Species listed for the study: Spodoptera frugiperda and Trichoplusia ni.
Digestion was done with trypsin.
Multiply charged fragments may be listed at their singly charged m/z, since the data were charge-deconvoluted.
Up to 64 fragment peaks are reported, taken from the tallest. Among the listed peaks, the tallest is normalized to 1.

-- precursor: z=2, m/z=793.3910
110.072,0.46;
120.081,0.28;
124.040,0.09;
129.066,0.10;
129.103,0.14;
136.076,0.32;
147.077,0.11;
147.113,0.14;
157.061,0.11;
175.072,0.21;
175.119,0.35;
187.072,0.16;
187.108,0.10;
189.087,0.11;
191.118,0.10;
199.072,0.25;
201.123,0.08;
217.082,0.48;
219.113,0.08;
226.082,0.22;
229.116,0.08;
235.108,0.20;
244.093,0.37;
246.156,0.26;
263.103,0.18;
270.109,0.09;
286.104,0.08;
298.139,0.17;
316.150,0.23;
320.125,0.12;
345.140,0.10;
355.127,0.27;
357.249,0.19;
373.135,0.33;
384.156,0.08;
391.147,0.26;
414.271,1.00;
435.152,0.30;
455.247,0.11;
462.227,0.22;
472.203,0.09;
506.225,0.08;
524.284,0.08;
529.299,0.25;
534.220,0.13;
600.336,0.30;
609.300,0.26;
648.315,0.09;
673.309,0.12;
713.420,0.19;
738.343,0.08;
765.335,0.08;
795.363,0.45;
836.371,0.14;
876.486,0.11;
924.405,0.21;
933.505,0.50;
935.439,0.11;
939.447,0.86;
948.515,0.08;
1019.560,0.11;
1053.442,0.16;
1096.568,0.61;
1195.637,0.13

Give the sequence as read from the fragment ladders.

Precursor (2+) at m/z 793.3910: neutral mass 1584.767 Da.

Reading from the C-terminal end, the y series starts at water plus a proton (19.018):
y1 147.113: +128.095 = K
y3 357.249: +210.136 = possibly L/I + P
y4 414.271: +57.022 = G
y5 529.299: +115.028 = D
y6 600.336: +71.037 = A
y7 713.420: +113.084 = L/I
y8 876.486: +163.066 = Y
y9 933.505: +57.019 = G
y10 1096.568: +163.063 = Y
y11 1195.637: +99.069 = V
Between the last y ion and the whole peptide (MH+): 390.14 = an open gap

The b series goes from the N-terminus, and its starting value is a proton (1.007):
b2 175.072: +174.065 = tentatively S + S
b4 391.147: +216.075 = possibly D + T, or E + S

These steps get as far as <174.065><216.075>VYGYLADG<210.136>K, leaving the gaps open. L is written for L/I.

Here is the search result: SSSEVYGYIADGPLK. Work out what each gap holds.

174.065: SS, 174.064 by calculation
216.075: SE, 216.075 by calculation
210.136: PL, 210.137 by calculation
The peptide's calculated mass is 1584.767 Da.

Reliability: 99%
Ions assigned: 129.103 (y1-18), 136.076 (imm(Y)), 147.077 (a2), 147.113 (y1), 157.061 (b2-18), 175.072 (b2), 244.093 (b3-18), 270.109 (DGP internal), 298.139 (SEV-18 internal), 316.150 (SEV internal), 357.249 (y3), 373.135 (b4-18), 384.156 (YGY internal), 391.147 (b4), 414.271 (y4), 472.203 (b5-18), 529.299 (y5), 600.336 (y6), 713.420 (y7), 876.486 (y8), 933.505 (y9), 1096.568 (y10), 1195.637 (y11)